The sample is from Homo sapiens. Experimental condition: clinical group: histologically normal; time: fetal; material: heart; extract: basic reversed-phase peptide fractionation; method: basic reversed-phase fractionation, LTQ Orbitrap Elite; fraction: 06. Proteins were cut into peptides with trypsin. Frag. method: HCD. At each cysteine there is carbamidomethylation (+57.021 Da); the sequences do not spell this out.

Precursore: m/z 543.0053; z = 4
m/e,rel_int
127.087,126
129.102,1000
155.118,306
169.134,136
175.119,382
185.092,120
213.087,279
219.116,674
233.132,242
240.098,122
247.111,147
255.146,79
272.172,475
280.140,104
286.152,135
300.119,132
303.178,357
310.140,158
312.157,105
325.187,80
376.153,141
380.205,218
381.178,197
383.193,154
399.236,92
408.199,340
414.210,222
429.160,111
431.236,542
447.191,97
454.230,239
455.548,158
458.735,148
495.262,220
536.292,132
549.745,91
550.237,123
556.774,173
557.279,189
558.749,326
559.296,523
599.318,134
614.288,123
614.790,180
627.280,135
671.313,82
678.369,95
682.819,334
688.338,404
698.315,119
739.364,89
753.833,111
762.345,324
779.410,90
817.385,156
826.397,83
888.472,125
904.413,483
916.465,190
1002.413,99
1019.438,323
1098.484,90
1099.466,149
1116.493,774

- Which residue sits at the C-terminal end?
  Arginine, symbol R.

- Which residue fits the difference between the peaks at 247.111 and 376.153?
  With a residue mass of 129.043, glutamate (E) matches the gap of 129.042.

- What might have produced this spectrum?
  M(+15.99)VEAAKGAAAHPDSEEQQQR [very high, 99%]

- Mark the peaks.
  175.12  y1
303.18  y2
431.24  y3
559.30  y4
688.34  y5
817.39  y6
904.41  y7
1019.44  y8
1116.49  y9
558.75  y9++
627.28  y10++
698.32  y12++
762.35  y14++
826.40  y15++
247.11  b2
376.15  b3
447.19  b4
916.47  b10
458.74  b10++
286.15  y2-NH3
414.21  y3-NH3
671.31  y5-NH3
1002.41  y8-NH3
1098.48  y9-H2O
1099.47  y9-NH3
549.75  y9-H2O++
550.24  y9-NH3++
753.83  y14-NH3++
312.16  b3-CH4SO
383.19  b4-CH4SO
454.23  b5-CH4SO
219.12  a2
185.09  internal PD-CO
213.09  internal PD
280.14  internal AAH
300.12  internal PDS
429.16  internal PDSE

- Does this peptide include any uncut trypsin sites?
  1, located after K6.

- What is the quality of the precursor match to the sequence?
  The theoretical value, m/z 543.0052, yields a relative error of +0.2 ppm.

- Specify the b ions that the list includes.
  b2, b3, b4 and b10.

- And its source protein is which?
  Talin-1 (TLN1, Q9Y490), residues 870 to 889.